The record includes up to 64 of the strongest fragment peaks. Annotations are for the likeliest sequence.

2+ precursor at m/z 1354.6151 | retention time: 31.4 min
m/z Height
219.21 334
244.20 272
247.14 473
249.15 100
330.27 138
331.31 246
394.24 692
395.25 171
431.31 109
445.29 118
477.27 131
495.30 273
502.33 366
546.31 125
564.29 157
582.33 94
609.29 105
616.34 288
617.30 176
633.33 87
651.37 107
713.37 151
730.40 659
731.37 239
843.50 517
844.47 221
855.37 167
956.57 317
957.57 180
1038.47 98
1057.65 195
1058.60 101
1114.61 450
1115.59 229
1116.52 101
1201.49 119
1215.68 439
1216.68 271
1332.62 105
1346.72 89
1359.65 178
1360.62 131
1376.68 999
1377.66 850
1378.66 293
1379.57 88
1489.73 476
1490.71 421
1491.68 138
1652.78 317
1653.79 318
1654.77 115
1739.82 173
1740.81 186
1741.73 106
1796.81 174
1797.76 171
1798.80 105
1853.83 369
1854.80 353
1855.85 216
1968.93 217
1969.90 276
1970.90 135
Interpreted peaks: a2 at 219.21, y2 at 244.20, b2 at 247.14, y3 at 331.31, b3 at 394.24, b3+i at 395.25, y4 at 445.29, b4-H2O at 477.27, b4 at 495.30, y5 at 502.33, b5-H2O at 564.29, b5 at 582.33, y6 at 616.34, b6-H2O at 651.37, y7-NH3 at 713.37, y7 at 730.40, y7+i at 731.37, y8 at 843.50, y8+i at 844.47, b8 at 855.37, y9 at 956.57, y9+i at 957.57, b11-H2O at 1038.47, y10 at 1057.65, y10+i at 1058.60, y11 at 1114.61, y11+i at 1115.59, b12-H2O at 1201.49, y12 at 1215.68, y12+i at 1216.68, b13 at 1332.62, y13-NH3 at 1359.65, y13-NH3+i at 1360.62, y13 at 1376.68, y13+i at 1377.66, y14 at 1489.73, y14+i at 1490.71, y15 at 1652.78, y15+i at 1653.79, y16 at 1739.82, y16+i at 1740.81, y17 at 1796.81, y17+i at 1797.76, y18 at 1853.83, y18+i at 1854.80, y19 at 1968.93, y19+i at 1969.90
Leading candidate: M(ox)VFTSSADGGSYIC(cm)TGTLLNNGNSPK, 99%
PTMs: oxidation on M1 and carboxymethylation on C14
Calculated monoisotopic mass: 2707.2105 Da
Cleavages seen: 22 of 25
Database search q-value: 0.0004
Observed mass: 2707.216 Da
Residues the ladder does not order: M1-V2, S6-A7, P25-K26

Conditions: For digestion, trypsin was used. The instrument was Orbitrap Fusion Lumos, and the fragmentation method was HCD. Low-resolution MS/MS; allow 0.5 m/z on fragment masses.